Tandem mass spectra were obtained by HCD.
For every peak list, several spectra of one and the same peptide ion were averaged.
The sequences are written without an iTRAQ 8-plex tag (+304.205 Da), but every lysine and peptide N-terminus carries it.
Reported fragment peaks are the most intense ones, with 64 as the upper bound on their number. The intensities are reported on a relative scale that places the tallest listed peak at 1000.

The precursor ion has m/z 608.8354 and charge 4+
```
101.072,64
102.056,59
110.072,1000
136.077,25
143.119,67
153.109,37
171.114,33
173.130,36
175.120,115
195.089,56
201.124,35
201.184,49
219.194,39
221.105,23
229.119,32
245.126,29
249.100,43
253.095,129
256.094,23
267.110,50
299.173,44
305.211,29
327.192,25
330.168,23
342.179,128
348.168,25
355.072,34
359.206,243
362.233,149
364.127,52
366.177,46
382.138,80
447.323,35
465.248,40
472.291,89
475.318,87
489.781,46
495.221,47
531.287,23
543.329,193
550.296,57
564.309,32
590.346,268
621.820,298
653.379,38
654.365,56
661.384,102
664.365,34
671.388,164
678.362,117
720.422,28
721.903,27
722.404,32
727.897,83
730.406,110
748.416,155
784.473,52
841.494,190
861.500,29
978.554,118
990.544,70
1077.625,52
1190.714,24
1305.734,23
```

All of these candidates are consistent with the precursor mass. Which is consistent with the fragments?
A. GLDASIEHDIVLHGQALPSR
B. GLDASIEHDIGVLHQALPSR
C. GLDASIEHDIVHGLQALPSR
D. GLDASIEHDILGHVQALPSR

Option C, GLDASIEHDIVHGLQALPSR. Matched b and y ion counts: 24 for A, 21 for B, 27 for C and 21 for D.

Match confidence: 99%
Peak identities:
101.072: immonium Q
102.056: immonium E
110.072: immonium H
143.119: GL-CO internal
171.114: GL internal
173.130: SI-CO internal
175.120: y1
195.089: HG internal
201.124: SI internal
229.119: LD internal
245.126: y2-NH3
249.100: EH-H2O internal
253.095: HD internal
267.110: EH internal
299.173: GLQ internal
305.211: whole tag
327.192: y6-H2O++
330.168: SIE internal
342.179: y3-NH3
359.206: y3
362.233: b1
364.127: EHD-H2O internal
366.177: HDI internal
382.138: EHD internal
447.323: a2
465.248: HDIV internal
472.291: y4
475.318: b2
489.781: y9++
495.221: IEHD internal
531.287: b12+++
543.329: y5
550.296: b13+++
564.309: b8++
590.346: b3
621.820: b9++
653.379: y12++
661.384: b4
671.388: y6
678.362: b10++
720.422: a5
721.903: y13++
722.404: y13++ isotope
727.897: b11++
730.406: b5-H2O
748.416: b5
784.473: y7
841.494: y8
861.500: b6
978.554: y9
990.544: b7
1077.625: y10
1190.714: y11
1305.734: y12